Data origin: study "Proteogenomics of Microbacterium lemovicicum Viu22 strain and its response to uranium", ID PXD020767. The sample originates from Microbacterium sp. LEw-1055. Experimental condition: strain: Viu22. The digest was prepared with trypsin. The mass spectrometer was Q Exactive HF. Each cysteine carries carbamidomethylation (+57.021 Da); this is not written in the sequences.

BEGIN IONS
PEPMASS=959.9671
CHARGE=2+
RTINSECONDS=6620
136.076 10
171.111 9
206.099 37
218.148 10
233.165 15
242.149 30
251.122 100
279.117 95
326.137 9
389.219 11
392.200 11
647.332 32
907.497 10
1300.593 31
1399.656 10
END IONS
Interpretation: MFIQVDDYFLSNDLAK (very likely, 90%)
Modifications: none
Calculated monoisotopic mass: 1917.9183 Da
Mass error: +0.7 ppm
Explained intensity: 83%
Backbone bonds with an ion: 7 of 15
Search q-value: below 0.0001
Order taken from the database: M1-F2, D6-Y8, F9-L10, S11-L14, A15-K16
Fragment annotation: 136.076 (imm(Y)); 218.148 (y2); 242.149 (int IQ); 251.122 (a2); 279.117 (b2); 389.219 (int FIQ); 392.200 (b3); 647.332 (y6); 907.497 (y8); 1300.593 (y11); 1399.656 (y12)